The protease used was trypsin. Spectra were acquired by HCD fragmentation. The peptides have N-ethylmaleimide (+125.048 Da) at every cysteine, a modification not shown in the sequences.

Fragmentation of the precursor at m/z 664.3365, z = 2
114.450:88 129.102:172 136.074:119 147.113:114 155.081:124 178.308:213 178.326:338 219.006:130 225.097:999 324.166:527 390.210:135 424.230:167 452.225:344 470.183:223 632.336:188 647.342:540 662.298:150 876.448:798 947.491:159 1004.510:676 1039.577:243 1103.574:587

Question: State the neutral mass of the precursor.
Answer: Using (m/z − 1.00728) × 2, the mass is 1326.658 Da.

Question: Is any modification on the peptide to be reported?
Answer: Yes. Modification(s): oxidation on M10.

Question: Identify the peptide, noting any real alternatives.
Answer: SHVGAPTVGM(ox)EVK (99%)

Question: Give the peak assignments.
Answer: y1-H2O 129.102 | y1 147.113 | b2 225.097 | b3 324.166 | a5 424.230 | b5 452.225 | parent-CH4SO^2 632.336 | y8 876.448 | y9 947.491 | y10 1004.510 | y11-CH4SO 1039.577 | y11 1103.574

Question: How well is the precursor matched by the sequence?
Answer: The expected m/z is 664.3374, making the error -1.3 ppm.

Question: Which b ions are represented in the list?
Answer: b2, b3 and b5.

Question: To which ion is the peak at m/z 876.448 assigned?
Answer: m/z 876.448 is y8: the last 8 residues (PTVGMEVK), charge 1+.

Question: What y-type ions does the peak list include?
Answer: y1, y8, y9, y10 and y11.